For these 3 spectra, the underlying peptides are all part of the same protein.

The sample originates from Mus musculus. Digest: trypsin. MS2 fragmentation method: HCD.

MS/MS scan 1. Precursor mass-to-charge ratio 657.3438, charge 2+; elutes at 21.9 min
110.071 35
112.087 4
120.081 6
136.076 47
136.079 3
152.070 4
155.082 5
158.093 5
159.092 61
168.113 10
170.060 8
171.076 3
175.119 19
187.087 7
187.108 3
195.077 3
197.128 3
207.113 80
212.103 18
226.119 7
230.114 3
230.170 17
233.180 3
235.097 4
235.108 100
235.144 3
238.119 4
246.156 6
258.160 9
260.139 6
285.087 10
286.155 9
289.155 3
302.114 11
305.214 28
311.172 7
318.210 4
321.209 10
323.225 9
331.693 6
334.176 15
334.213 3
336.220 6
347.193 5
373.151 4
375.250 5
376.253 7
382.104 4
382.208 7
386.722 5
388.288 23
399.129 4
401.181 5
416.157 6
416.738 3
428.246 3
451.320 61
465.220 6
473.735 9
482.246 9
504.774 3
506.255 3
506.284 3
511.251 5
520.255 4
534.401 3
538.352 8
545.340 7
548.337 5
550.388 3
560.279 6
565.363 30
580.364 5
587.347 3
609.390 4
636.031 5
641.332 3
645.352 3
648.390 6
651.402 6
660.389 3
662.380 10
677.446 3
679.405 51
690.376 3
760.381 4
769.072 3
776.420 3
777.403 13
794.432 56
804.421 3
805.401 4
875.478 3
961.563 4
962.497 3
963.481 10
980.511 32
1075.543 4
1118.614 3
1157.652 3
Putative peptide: AYVWDNNK[TMTpro] (prob. 99%)
Fragment annotation:
136.076  immonium Y
159.092  immonium W
207.113  a(2)
235.108  b(2)
258.160  internal VW-CO
286.155  internal VW
302.114  internal WD
305.214  cleaved tag
334.176  b(3)
401.181  internal VWD
416.157  internal WDN
451.320  y(1)
482.246  y(5)-NH3^2
520.255  b(4)
548.337  y(2)-NH3
565.363  y(2)
662.380  y(3)-NH3
679.405  y(3)
776.420  y(4)-H2O
777.403  y(4)-NH3
794.432  y(4)
962.497  y(5)-H2O
963.481  y(5)-NH3
980.511  y(5)

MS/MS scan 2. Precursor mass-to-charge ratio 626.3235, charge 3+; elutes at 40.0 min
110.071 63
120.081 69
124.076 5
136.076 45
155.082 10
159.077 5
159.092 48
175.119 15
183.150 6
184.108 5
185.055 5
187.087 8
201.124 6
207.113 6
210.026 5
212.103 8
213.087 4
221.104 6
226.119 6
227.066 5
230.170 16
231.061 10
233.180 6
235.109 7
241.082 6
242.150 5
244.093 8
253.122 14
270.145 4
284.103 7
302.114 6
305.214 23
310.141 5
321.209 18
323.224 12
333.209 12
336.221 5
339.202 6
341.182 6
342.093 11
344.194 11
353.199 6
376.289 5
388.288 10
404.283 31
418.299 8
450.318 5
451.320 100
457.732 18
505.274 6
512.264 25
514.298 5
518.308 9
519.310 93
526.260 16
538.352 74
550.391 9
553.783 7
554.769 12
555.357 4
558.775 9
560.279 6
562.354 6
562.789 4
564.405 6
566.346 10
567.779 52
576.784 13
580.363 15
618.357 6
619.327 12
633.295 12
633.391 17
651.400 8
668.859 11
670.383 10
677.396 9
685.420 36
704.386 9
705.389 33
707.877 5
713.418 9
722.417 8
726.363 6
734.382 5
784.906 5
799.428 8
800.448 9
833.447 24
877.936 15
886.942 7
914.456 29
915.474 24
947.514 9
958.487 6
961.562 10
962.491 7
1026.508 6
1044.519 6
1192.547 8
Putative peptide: [TMTpro]-VDWQEN[Deamidated]DFSK[TMTpro] (prob. 99%)
Fragment annotation:
120.081  immonium F
159.092  immonium W
305.214  cleaved tag
376.289  a(1)
404.283  b(1)
451.320  y(1)
519.310  b(2)
538.352  y(2)
677.396  a(3)
685.420  y(3)
705.389  b(3)
800.448  y(4)
833.447  b(4)
915.474  y(5)
962.491  b(5)
1026.508  y(6)-H2O
1044.519  y(6)
1192.547  b(7)

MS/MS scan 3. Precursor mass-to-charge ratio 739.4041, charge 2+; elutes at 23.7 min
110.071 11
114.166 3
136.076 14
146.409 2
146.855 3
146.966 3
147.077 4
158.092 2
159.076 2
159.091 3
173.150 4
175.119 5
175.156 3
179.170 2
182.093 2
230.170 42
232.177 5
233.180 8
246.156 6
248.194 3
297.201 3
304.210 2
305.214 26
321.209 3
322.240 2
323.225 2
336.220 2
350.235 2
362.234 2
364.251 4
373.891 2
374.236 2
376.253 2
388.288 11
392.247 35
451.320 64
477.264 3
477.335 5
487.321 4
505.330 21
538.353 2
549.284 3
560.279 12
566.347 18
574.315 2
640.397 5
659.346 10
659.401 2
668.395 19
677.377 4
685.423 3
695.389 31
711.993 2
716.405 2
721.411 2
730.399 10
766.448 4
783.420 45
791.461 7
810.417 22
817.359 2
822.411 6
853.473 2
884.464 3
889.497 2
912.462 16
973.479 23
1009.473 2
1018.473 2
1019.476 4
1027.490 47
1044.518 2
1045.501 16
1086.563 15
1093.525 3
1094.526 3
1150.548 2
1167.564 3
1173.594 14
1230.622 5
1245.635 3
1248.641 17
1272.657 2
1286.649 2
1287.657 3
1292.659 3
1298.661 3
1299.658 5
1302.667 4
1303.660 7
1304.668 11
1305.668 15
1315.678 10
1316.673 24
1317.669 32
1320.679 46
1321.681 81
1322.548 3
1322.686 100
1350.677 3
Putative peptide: [TMTpro]-SLYDEDK[TMTpro] (prob. 99%)
Fragment annotation:
136.076  immonium Y
305.214  cleaved tag
364.251  a(1)
392.247  b(1)
451.320  y(1)
477.335  a(2)
487.321  b(2)-H2O
505.330  b(2)
566.347  y(2)
640.397  a(3)
668.395  b(3)
677.377  y(3)-H2O
695.389  y(3)
730.399  p-H2O^2
783.420  b(4)
810.417  y(4)
884.464  a(5)
912.462  b(5)
973.479  y(5)
1009.473  b(6)-H2O
1027.490  b(6)
1086.563  y(6)

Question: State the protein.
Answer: Acetyl-CoA carboxylase 1 (Acaca, Q5SWU9).